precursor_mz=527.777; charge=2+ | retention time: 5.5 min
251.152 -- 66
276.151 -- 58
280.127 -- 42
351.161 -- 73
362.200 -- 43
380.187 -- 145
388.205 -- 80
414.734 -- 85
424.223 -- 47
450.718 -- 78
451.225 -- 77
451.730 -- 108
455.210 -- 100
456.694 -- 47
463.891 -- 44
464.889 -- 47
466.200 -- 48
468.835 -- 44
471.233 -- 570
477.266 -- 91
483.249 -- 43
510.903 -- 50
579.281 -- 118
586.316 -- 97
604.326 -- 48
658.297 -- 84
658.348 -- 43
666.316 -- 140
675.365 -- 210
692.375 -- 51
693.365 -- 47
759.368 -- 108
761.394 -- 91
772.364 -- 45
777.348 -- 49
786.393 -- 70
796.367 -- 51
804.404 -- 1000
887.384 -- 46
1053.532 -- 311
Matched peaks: 276.151 [y2+] | 604.326 [y5+] | 675.365 [y6+] | 804.404 [y7+] | 471.233 [y8++] | 251.152 [b2+] | 380.187 [b3+] | 451.225 [b4+] | 579.281 [b5+] | 692.375 [b6+] | 586.316 [y5-H2O+] | 658.348 [y6-NH3+] | 786.393 [y7-H2O+] | 761.394 [b7-H2O+] | 466.200 [HEAQ internal]
Proposed sequence: LHEAQLSEK, 99%
Theoretical neutral mass: 1053.5455 Da | Matched intensity: 59% | Backbone bonds with an ion: 7 of 8 | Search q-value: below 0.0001 | Protein's organism: Bos taurus | Measured neutral mass: 1053.539 Da | Stretches of unproven order: E8-K9

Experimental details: The material is from Bos taurus. The sample: material: pool of 4 embryos; time: 4-6 cell stage. For digestion, trypsin was used. The instrument used was timsTOF.